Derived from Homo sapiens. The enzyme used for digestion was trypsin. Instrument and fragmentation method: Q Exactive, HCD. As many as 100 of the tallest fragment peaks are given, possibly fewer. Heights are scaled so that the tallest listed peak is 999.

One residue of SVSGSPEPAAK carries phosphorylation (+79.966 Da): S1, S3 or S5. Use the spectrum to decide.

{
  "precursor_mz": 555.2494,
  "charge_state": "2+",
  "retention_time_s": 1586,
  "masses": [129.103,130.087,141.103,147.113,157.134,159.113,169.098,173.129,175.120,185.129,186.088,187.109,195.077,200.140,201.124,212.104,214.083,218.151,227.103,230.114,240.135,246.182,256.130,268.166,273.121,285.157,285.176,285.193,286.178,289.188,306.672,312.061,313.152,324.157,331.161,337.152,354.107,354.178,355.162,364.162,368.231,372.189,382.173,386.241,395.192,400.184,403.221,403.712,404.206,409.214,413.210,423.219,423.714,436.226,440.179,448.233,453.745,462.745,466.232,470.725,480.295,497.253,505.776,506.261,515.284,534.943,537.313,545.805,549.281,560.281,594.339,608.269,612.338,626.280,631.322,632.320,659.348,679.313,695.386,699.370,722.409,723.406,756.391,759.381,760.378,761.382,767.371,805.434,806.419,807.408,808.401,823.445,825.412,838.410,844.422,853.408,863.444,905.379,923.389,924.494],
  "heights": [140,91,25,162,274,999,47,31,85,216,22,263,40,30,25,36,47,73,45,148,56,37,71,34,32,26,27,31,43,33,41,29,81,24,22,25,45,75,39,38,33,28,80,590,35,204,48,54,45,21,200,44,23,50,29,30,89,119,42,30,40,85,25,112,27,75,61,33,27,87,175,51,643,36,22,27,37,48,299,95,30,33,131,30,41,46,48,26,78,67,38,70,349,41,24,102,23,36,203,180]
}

The peptide is SVS[Phospho]GSPEPAAK, with the modification on S3. It is S3, and not S1, that fits b2 at 187.109 and y9 at 923.389. Localization to S3 is in line with b3 at 354.107, y7 at 699.370 and y8 at 756.391; localization to S5 is not.

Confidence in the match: 99%
Fragment annotation:
129.103	y1-18
130.087	y1-17
147.113	y1
159.113	a2
169.098	b2-18
187.109	b2
200.140	y2-18
201.124	y2-17
218.151	y2
227.103	internal PE
240.135	internal PAA
256.130	b3-98
289.188	y3
306.672	y6(2+)
312.061	internal S[Phospho]GS
313.152	b4-98
324.157	internal PEP
354.107	b3
368.231	y4-18
386.241	y4
395.192	internal PEPA
400.184	b5-98
413.210	y9-98(2+)
462.745	y10-98(2+)
466.232	internal PEPAA
506.261	precursor-98(2+)
515.284	y5
612.338	y6
626.280	b7-98
699.370	y7
756.391	y8
825.412	y9-98
905.379	y9-18
923.389	y9